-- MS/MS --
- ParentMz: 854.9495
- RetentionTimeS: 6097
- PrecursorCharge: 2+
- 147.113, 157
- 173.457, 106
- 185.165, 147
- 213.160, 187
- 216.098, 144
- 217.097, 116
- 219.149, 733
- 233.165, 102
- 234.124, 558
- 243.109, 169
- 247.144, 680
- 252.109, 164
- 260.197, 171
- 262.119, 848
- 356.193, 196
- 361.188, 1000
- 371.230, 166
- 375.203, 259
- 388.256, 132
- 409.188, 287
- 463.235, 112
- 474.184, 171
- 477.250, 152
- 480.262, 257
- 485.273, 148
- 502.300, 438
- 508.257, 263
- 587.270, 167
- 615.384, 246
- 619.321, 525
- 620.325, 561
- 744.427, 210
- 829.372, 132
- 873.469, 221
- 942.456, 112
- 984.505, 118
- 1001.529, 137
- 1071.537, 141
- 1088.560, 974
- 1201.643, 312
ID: VFNFISQEELNQIK
Confidence in the match: secure, 99%
Chemical formula: C78H121N19O24 | Monoisotopic mass: 1707.8832 Da | Error: +0.7 ppm | Share of listed intensity explained: 78% | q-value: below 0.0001 | Neutral mass: 1707.884 Da | Order taken from the database: V1-F2
Labelled peaks:
147.113	y1
216.098	internal SQ
219.149	a2
234.124	internal FN-CO
243.109	internal NQ
247.144	b2
260.197	y2
262.119	internal FN
356.193	internal LNQ
361.188	b3
371.230	y3-NH3
375.203	internal NFI
388.256	y3
409.188	internal FNF
474.184	internal SQEE
480.262	a4
485.273	y4-NH3
502.300	y4
508.257	b4
615.384	y5
744.427	y6
873.469	y7
984.505	y8-NH3
1001.529	y8
1071.537	y9-NH3
1088.560	y9
1201.643	y10

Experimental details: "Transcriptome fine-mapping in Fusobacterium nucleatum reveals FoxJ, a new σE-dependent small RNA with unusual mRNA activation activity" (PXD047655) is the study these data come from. In terms of species, the sample is from Fusobacterium nucleatum subsp. nucleatum ATCC 23726. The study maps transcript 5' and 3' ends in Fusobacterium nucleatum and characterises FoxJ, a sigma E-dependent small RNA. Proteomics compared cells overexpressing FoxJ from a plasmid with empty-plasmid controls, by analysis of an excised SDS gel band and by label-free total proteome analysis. Sample conditions: strain: ATCC 23726; material: cells; genome: NZ_CP028109.1. The digesting enzyme was trypsin. Fragment spectra were generated by HCD and measured on Orbitrap Fusion.